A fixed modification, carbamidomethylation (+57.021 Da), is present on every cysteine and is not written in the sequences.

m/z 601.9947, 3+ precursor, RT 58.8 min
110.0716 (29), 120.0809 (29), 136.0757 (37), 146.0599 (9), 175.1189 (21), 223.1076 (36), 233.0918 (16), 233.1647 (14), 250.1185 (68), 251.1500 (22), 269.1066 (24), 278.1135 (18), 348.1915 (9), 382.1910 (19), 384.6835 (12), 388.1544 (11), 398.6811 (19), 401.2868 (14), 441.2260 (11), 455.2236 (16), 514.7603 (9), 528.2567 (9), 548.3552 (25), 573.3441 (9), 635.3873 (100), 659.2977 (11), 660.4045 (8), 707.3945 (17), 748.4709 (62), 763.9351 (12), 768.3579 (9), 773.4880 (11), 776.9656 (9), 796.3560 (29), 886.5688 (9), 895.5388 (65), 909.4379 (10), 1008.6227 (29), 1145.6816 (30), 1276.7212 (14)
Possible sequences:
1. NYIHMHLFISFILR [firm]
Calculated mass: 1802.9654 Da | Error: -1.7 ppm | Share of listed intensity explained: 83% | Backbone bonds with an ion: 11 of 13 | Protein: Vasoactive intestinal polypeptide receptor 1 (VIPR1, P32241) | Taxon: Homo sapiens
Ion assignments: 175.1189 is y1+ +R, 401.2868 is y3+ +IL, 548.3552 is y4+ +F, 635.3873 is y5+ +S, 748.4709 is y6+ +I, 895.5388 is y7+ +F, 1008.6227 is y8+ +L, 1145.6816 is y9+ +H, 573.3441 is y9++, 1276.7212 is y10+ +M, 707.3945 is y11++ +H, 763.9351 is y12++ +I, 278.1135 is b2+ +NY, 528.2567 is b4+ +IH, 659.2977 is b5+ +M, 796.3560 is b6+ +H, 398.6811 is b6++, 909.4379 is b7+ +L, 455.2236 is b7++, 250.1185 is a2+, 768.3579 is a6+, 251.1500 is IH internal, 269.1066 is HM internal, 348.1915 is FIS internal, 382.1910 is IHM internal, 110.0716 is immonium H, 120.0809 is immonium F, 136.0757 is immonium Y

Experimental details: The sample was prepared from Homo sapiens. Protease: trypsin. How were the ions fragmented? By HCD.